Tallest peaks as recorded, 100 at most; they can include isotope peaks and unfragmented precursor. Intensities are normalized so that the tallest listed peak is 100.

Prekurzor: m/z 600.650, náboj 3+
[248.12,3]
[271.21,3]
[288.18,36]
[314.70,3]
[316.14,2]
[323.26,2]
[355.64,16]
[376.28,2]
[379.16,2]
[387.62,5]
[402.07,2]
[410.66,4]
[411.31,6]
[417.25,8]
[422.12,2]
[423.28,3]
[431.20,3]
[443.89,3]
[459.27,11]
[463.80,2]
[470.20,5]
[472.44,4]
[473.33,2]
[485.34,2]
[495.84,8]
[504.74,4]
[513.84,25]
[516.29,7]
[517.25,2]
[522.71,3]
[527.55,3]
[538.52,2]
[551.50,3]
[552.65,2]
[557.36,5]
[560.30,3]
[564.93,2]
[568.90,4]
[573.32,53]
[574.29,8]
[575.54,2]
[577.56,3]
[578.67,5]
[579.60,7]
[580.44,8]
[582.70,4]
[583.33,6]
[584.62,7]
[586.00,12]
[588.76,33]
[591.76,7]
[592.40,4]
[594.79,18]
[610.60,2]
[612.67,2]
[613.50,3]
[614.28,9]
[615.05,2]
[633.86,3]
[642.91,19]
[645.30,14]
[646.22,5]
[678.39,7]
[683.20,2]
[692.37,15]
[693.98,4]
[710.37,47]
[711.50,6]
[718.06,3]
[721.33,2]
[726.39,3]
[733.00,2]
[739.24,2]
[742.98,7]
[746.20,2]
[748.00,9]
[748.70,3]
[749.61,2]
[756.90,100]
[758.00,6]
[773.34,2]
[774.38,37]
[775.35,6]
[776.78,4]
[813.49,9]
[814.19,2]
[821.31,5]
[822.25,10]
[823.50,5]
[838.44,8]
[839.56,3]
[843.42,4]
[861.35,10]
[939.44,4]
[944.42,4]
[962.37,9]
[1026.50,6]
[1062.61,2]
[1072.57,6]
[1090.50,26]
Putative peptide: [+229.1629]-TQWESTQHGVELR (99%)
Elemental formula: C75[13C]4H123N22[15N]O25 | Bond coverage: 11 of 12 | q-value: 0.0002 | Measured neutral mass: 1798.928 Da
What each peak is: 288.18 is y2 | 417.25 is y3 | 516.29 is y4 | 573.32 is y5 | 710.37 is y6 | 355.64 is y6^2+ | 838.44 is y7 | 939.44 is y8 | 470.20 is y8^2+ | 1026.50 is y9 | 513.84 is y9^2+ | 459.27 is b2 | 645.30 is b3 | 774.38 is b4 | 861.35 is b5 | 962.37 is b6 | 1090.50 is b7 | 614.28 is b8^2+ | 642.91 is b9^2+ | 756.90 is b11^2+ | 813.49 is b12^2+ | 271.21 is y2-NH3 | 843.42 is b5-H2O | 748.00 is b11-H2O^2+ | 692.37 is b10^2+ or y6-H2O | 594.79 is prec-H2O^3+ | 517.25 is y4 isotope | 574.29 is y5 isotope | 646.22 is b3 isotope | 711.50 is y6 isotope | 775.35 is b4 isotope | 839.56 is y7 isotope

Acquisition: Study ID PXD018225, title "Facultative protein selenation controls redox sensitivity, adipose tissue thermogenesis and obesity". This one is from Mus musculus. The proteins underwent trypsin digestion. These are CID spectra acquired on LTQ Orbitrap Velos. Fragment tolerance: 0.5 m/z.